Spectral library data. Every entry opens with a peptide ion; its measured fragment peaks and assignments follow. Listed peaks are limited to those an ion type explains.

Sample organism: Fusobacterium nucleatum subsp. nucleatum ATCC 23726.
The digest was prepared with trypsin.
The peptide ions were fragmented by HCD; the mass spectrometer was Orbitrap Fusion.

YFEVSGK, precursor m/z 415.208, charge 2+
102.055,3 = imm E / 120.081,31 = imm F / 129.102,21 = y1-H2O / 130.086,8 = y1-NH3
136.076,100 = imm Y / 147.113,16 = y1 / 186.125,3 = y2-H2O / 187.109,6 = y2-NH3
201.124,5 = int EV-CO / 204.135,15 = y2 / 229.121,3 = int EV / 249.124,5 = int FE-CO
273.154,2 = y3-H2O / 277.119,12 = int FE / 283.145,21 = a2 / 291.168,39 = y3
311.141,4 = b2 / 390.237,15 = y4 / 501.270,7 = y5-H2O / 519.281,12 = y5
666.349,9 = y6
Probability: 0.99

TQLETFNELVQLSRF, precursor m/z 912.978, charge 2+
202.119,6 = a2 / 212.103,7 = b2-H2O / 213.088,5 = b2-NH3 / 214.155,2 = int QL-CO
215.139,3 = int LE-CO / 221.129,2 = int TF-CO / 225.124,3 = int LE-H2O / 230.114,100 = b2
242.150,3 = int QL / 243.135,8 = int LE / 244.093,2 = int NE / 249.126,2 = int TF
322.188,7 = y2 / 325.188,4 = b3-H2O / 326.173,7 = b3-NH3 / 343.198,22 = b3
357.178,3 = int NEL / 371.194,2 = int QLE / 409.221,20 = y3 / 444.246,2 = a4
454.233,4 = b4-H2O / 455.219,4 = b4-NH3 / 472.242,7 = b4 / 522.306,18 = y4
555.279,2 = b5-H2O / 573.294,3 = b5 / 632.357,3 = y5-H2O / 633.339,5 = y5-NH3
650.365,36 = y5 / 749.432,27 = y6 / 862.516,27 = y7 / 973.552,3 = y8-H2O
974.538,2 = y8-NH3 / 991.561,19 = y8 / 1087.583,3 = y9-H2O / 1088.581,4 = y9-NH3
1105.603,43 = y9 / 1235.640,3 = y10-NH3 / 1252.672,37 = y10 / 1335.699,5 = y11-H2O
1353.717,50 = y11 / 1464.760,6 = y12-H2O / 1465.746,8 = y12-NH3 / 1482.764,38 = y12
1577.842,2 = y13-H2O / 1578.837,4 = y13-H2O isotope / 1595.841,34 = y13
Probability: 0.99